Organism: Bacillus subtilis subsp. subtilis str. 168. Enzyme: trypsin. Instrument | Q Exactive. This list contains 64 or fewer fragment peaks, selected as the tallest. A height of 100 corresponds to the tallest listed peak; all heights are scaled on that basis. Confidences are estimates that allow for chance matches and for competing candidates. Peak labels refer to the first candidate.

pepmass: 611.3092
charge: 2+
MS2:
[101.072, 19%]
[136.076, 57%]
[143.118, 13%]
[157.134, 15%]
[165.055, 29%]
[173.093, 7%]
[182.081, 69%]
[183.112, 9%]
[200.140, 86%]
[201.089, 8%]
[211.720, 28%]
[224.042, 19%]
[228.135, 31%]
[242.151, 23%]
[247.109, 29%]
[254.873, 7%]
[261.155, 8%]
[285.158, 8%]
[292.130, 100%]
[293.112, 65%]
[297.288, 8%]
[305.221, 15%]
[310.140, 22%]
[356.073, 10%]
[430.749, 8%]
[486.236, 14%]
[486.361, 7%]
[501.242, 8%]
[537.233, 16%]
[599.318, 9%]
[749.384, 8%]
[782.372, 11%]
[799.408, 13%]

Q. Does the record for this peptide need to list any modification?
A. No, there is none to report.

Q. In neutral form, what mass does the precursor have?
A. Subtract 1.00728 from the m/z and multiply the result by 2: 1220.604 Da.

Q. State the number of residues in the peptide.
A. Number of residues: 11.

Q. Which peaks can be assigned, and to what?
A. 182.081 (y1) | 310.140 (y2) | 228.135 (b2) | 486.236 (b5) | 599.318 (b6) | 799.408 (b8) | 292.130 (y2-H2O) | 293.112 (y2-NH3) | 782.372 (b8-NH3) | 200.140 (a2) | 173.093 (internal-EA-CO) | 201.089 (internal-EA) | 242.151 (internal-IQ) | 285.158 (internal-NGL) | 101.072 (immonium Q) | 136.076 (immonium Y)

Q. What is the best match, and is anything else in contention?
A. {"NISNGLEAIQY": 0.99}

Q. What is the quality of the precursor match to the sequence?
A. theoretical_mz=611.3091; error=+0.1 ppm.

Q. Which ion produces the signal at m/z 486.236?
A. What appears at m/z 486.236 is b5, namely the first 5 residues (NISNG), charge 1+.